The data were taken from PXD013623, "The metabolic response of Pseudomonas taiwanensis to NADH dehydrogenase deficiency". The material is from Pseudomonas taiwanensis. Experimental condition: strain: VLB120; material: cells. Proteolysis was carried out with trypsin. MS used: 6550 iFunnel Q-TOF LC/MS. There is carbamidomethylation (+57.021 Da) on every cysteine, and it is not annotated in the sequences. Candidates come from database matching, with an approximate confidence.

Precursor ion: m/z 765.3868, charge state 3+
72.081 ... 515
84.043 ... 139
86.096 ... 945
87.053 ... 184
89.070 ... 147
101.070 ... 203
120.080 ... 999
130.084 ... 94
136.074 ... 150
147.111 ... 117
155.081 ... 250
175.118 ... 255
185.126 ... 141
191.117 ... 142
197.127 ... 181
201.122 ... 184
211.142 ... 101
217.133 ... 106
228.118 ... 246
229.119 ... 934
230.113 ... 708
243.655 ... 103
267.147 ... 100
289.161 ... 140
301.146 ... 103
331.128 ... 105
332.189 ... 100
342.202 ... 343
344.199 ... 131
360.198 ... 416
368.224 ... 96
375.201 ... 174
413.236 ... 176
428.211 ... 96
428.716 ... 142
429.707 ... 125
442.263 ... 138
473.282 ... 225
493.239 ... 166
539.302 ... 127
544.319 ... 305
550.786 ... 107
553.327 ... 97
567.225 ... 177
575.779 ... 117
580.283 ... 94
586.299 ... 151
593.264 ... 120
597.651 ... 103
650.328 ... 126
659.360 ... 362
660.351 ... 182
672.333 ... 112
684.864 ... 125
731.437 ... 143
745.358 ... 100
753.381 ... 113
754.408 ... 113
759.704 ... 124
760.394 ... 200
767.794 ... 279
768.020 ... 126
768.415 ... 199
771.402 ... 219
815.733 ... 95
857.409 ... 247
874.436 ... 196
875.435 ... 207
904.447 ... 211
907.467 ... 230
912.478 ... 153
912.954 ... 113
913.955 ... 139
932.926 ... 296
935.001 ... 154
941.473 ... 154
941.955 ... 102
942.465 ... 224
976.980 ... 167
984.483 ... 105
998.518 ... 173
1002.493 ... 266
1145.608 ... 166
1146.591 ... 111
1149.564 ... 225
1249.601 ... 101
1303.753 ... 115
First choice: VEIAGPGFLNFFQNTDALANR
Confidence in the match: firm
Other possibilities: n/a
Intensity explained: 51%
Protein match: Arginine--tRNA ligase (argS, A0A7L9GK01)
Protein's organism: Pseudomonas taiwanensis
Order not shown by the fragments: V1-E2, P6-F8, L9-F11, T15-D16
Fragment matches:
mz,ion
72.08,imm. V
84.04,imm. E-H2O
86.10,imm. L/I
101.07,imm. Q
120.08,imm. F
155.08,internal GP
175.12,y1
185.13,internal IA
201.12,a2
229.12,b2
289.16,y2
342.20,b3
360.20,y3
375.20,internal FLN
413.24,b4
428.72,y8-H2O 2+
473.28,y4
493.24,y9-NH3 2+
544.32,y5
760.39,y7
771.40,b8
857.41,y8-NH3
874.44,y8
875.44,y8 iso1
904.45,y16-NH3 2+
912.95,y16 2+
941.47,y17 2+
976.98,y18 2+
984.48,y9-H2O
1002.49,y9
1149.56,y10